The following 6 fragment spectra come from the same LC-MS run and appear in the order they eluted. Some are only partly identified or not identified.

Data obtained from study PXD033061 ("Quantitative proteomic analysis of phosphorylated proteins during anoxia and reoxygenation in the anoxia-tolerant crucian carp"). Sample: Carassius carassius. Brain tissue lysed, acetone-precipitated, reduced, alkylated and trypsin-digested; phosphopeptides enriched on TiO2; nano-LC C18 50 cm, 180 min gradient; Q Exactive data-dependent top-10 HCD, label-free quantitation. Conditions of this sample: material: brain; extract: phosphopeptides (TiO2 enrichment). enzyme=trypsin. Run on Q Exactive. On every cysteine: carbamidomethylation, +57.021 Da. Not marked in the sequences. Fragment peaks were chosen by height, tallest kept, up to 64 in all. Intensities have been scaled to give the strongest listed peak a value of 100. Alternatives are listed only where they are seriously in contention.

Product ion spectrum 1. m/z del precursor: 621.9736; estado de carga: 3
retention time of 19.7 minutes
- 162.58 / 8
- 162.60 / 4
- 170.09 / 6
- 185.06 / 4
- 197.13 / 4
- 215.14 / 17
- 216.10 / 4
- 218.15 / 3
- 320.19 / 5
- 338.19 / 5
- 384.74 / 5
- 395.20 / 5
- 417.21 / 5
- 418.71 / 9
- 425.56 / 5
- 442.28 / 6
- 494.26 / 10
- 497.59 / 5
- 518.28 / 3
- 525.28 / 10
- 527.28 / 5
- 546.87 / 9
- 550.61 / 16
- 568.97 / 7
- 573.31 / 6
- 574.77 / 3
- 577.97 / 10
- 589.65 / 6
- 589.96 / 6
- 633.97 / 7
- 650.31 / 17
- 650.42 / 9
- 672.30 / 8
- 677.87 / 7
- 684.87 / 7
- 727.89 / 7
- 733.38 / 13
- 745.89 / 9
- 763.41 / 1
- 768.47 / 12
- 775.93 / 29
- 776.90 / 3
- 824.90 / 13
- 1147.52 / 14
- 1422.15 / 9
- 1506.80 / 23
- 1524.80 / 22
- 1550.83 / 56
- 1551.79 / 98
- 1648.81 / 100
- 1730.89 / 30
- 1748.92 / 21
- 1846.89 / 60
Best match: GGTPS[+79.9663]ASTRNSPTKAPVR
Match probability: 25%
Next best: GGTPSASTRNS[+79.9663]PTKAPVR (prob. 20%); GGTPSAS[+79.9663]TRNSPTKAPVR (prob. 10%)
Peaks accounted for for the leading candidate:
* 1648.81 = y15+
* 1551.79 = y14+
* 1550.83 = y15-H3PO4+
* 775.93 = y15-H3PO4++
* 824.90 = y15++
* 768.47 = y7+
* 442.28 = y4+
* 384.74 = y7++
* 216.10 = b3+
* 197.13 = internal-PV

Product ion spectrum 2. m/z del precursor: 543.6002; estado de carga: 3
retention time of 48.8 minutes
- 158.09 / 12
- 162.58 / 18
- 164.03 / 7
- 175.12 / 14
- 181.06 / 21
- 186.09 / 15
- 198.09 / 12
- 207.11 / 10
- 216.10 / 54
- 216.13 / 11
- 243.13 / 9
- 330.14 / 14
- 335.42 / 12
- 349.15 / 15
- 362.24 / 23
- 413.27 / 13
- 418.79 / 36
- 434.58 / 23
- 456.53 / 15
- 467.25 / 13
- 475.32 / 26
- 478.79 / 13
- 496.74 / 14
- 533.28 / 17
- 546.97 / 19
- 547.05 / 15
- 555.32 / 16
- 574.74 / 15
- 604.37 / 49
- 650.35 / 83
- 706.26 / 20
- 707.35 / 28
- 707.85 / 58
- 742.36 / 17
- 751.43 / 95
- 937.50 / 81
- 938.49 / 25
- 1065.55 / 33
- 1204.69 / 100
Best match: GSANTSRRGSISLS[+79.9663]R
Match probability: 20%
Next best: GSANTSRRGSIS[+79.9663]LSR (prob. 15%); GSANTS[+79.9663]RRGSISLSR (prob. 5%)
Peaks accounted for for the leading candidate:
* 216.10 = b3+
* 707.35 = y12++
* 742.36 = y6+
* 175.12 = y1+
* 330.14 = b4+
* 158.09 = y1-NH3+
* 198.09 = b3-H2O+

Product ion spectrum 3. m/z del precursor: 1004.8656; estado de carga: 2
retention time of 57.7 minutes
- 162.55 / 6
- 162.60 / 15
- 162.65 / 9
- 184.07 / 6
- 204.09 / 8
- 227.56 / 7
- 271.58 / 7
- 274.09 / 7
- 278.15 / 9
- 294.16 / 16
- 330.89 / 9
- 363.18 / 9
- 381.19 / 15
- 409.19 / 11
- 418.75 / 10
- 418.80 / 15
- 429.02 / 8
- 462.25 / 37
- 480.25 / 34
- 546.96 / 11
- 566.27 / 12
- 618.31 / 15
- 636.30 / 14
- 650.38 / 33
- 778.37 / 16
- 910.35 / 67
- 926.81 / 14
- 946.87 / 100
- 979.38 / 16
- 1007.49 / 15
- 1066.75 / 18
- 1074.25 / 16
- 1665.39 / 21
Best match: VGHSVSS[+79.9663]PTS[+79.9663]PCEDMMK
Match probability: 75%
Next best: VGHSVS[+79.9663]SPTS[+79.9663]PCEDMMK (prob. 20%)
Peaks accounted for for the leading candidate:
* 910.35 = y7+
* 462.25 = b5-H2O+
* 480.25 = b5+
* 294.16 = b3+
* 381.19 = b4+
* 926.81 = y15++
* 636.30 = b7-H3PO4+
* 409.19 = y3+
* 278.15 = y2+
* 363.18 = b4-H2O+

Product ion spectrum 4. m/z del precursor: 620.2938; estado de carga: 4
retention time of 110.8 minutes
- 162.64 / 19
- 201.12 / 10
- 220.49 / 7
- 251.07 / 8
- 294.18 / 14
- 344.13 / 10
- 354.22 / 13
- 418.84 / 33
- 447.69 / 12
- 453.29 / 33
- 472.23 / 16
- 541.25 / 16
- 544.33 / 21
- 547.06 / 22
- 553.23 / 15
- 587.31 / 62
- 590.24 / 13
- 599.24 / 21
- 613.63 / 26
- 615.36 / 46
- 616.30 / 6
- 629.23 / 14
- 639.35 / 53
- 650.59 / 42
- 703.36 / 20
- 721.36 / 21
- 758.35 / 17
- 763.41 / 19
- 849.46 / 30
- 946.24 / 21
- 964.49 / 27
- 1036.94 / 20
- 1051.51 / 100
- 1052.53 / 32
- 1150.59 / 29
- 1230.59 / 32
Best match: RKS[+79.9663]VPMDM[+15.9949]SSLVSDSFAHLFK
Match probability: 60%
Next best: RKS[+79.9663]VPM[+15.9949]DMSSLVSDSFAHLFK (prob. 35%)
Peaks accounted for for the leading candidate:
* 615.36 = y5+
* 453.29 = b4-H3PO4+
* 1230.59 = b11-H3PO4+
* 849.46 = y7+
* 1150.59 = y10+
* 964.49 = y8+
* 599.24 = b10-H2O++
* 544.33 = y4+
* 472.23 = b8-H3PO4++
* 294.18 = y2+
* 354.22 = b3-H3PO4+
* 201.12 = internal-SL
* 344.13 = internal-PMD

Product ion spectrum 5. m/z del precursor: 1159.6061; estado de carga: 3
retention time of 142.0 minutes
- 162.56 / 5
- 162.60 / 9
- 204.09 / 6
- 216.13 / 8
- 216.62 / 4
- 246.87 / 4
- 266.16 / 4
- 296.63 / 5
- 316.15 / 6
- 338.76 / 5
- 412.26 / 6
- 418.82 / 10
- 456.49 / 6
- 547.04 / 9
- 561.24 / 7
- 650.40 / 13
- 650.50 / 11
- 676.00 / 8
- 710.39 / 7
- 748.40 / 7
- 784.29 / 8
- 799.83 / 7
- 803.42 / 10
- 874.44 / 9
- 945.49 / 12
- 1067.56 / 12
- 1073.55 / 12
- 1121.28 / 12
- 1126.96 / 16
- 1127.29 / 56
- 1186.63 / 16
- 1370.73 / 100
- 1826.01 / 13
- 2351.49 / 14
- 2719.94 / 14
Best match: ILSDVTHSTIFGVPVSKS[+79.9663]TQLLQAAAAEASLNK
Match probability: 20%
Next best: ILSDVTHSTIFGVPVS[+79.9663]KSTQLLQAAAAEASLNK (prob. 20%); ILSDVTHSTIFGVPVSKST[+79.9663]QLLQAAAAEASLNK (prob. 15%)
Peaks accounted for for the leading candidate:
* 1370.73 = b13+
* 1127.29 = precursor-H3PO4+++ isotope
* 1186.63 = y12+
* 1126.96 = precursor-H3PO4+++
* 1073.55 = y11+
* 945.49 = y10+
* 1067.56 = b10+
* 803.42 = y8+
* 874.44 = y9+
* 216.13 = internal-SK
* 748.40 = b7-H2O+
* 316.15 = internal-LSD
* 412.26 = internal-PVSK

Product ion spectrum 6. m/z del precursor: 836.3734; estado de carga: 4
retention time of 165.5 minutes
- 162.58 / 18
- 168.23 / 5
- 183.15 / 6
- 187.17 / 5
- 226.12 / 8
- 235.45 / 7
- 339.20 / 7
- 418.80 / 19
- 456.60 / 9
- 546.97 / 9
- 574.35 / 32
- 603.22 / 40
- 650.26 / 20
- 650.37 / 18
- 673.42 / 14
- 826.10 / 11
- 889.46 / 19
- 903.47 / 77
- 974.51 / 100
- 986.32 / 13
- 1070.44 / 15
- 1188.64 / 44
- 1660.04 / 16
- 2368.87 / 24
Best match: HSHMSSSGS[+79.9663]INMLES[+79.9663]PQLATLADDVTAALAK
Match probability: 10%
Next best: HSHMS[+79.9663]SSGSINMLES[+79.9663]PQLATLADDVTAALAK (prob. 10%); HS[+79.9663]HMSSSGSINMLES[+79.9663]PQLATLADDVTAALAK (prob. 10%); HSHMSS[+79.9663]SGSINMLES[+79.9663]PQLATLADDVTAALAK (prob. 10%)
Peaks accounted for for the leading candidate:
* 974.51 = y10+
* 903.47 = y9+
* 1188.64 = y12+
* 603.22 = b11++
* 574.35 = y6+
* 673.42 = y7+
* 226.12 = internal-PQ
* 339.20 = internal-PQL